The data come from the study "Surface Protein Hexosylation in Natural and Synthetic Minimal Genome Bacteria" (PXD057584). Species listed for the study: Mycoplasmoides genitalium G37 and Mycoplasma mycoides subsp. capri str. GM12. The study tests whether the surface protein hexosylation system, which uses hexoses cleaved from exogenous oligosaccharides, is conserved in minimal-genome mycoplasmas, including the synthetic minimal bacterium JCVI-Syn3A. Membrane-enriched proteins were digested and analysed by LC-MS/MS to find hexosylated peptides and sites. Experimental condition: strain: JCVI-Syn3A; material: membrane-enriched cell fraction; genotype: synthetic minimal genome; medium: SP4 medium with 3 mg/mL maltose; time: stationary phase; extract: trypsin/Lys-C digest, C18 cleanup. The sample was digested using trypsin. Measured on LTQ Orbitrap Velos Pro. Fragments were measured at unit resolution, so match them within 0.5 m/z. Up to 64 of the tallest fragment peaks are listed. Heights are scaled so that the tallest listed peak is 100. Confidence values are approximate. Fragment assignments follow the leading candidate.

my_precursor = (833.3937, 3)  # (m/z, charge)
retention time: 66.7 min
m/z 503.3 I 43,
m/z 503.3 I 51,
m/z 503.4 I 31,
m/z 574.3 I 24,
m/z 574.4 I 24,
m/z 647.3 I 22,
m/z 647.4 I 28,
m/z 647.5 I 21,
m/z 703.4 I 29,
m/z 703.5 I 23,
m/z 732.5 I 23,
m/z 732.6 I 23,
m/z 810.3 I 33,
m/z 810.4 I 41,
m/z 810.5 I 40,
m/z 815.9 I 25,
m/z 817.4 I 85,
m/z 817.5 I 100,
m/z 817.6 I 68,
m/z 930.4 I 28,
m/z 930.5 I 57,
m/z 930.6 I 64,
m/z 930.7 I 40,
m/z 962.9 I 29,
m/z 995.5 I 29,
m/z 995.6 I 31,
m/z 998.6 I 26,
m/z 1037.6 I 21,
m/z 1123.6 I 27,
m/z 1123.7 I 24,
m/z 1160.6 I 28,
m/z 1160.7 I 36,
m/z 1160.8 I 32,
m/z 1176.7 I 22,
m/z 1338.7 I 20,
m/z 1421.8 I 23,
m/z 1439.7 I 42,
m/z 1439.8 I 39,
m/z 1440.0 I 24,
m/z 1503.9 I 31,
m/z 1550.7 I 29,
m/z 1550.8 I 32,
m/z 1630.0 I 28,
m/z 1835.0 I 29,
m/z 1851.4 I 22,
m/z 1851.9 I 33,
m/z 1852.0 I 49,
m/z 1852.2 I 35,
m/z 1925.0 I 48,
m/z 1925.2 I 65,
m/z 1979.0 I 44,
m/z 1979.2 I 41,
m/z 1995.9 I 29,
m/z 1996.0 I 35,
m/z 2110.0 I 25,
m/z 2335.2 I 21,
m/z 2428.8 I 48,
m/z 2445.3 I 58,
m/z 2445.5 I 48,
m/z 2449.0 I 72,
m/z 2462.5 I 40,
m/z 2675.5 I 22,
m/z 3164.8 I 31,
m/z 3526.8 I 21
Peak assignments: y7 817.5; b16 1925.2; y8 930.6; y4 503.3; y16 1852.0; b12 1439.7; b6 810.4; y10 1160.7; b17 1996.0; y13 1503.9; b8 995.6; y16-NH3 1835.0; y6 703.4; b13-H2O 1550.7; b16++ 962.9; b5 647.4; b9 1123.6; b17++ 998.6; y5 574.3; b12-H2O 1421.8; b20-NH3 2335.2; b11 1338.7
Proposed sequence: FLEEQYGQQSQTELNEADIQK (99%)
Formula: C107H164N28O41; Explained intensity: 36%